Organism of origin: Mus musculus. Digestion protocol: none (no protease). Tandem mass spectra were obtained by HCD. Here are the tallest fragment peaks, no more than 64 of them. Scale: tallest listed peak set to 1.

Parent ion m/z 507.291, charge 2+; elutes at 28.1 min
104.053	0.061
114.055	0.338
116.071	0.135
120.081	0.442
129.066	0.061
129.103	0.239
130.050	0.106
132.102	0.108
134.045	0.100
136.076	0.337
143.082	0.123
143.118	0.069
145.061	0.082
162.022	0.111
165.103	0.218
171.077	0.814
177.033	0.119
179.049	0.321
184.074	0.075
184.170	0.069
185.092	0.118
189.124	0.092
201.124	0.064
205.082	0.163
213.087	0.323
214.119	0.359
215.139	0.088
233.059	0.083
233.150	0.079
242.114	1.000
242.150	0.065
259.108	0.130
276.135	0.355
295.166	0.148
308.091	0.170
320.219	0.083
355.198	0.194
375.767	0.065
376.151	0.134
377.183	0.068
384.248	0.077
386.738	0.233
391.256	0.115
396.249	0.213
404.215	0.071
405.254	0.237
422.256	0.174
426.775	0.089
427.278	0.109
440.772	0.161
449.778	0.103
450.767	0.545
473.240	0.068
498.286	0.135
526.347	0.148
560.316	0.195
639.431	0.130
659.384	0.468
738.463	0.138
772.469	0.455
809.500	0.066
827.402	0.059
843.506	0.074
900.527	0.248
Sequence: [Acetyl]-AGALVRKAAD
Estimated probability: 99%
Mods: acetylation on the N-terminus
Chemical formula: C43H76N14O14
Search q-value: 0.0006
Protein match: Mitochondrial pyruvate carrier 1 (Mpc1, P63030)
Residues: 2-11
Neutral mass: 1012.567 Da
Stretches of unproven order: none
Peaks accounted for: 242.11 (b3), 171.08 (b2), 450.77 (y9(2+)), 659.38 (y6), 772.47 (y7), 214.12 (a3), 114.06 (b1), 900.53 (y9), 405.25 (b8(2+)), 386.74 (y7(2+)), 396.25 (b8-H2O(2+)), 560.32 (y5), 355.20 (b4), 422.26 (y8(2+)), 205.08 (y2), 440.77 (b9(2+)), 738.46 (b7), 498.29 (prec-H2O(2+)), 143.08 (a2), 427.28 (internal RKAA), 134.05 (y1), 843.51 (y8), 404.22 (y4), 809.50 (b8), 242.15 (internal GAL), 129.07 (internal GA)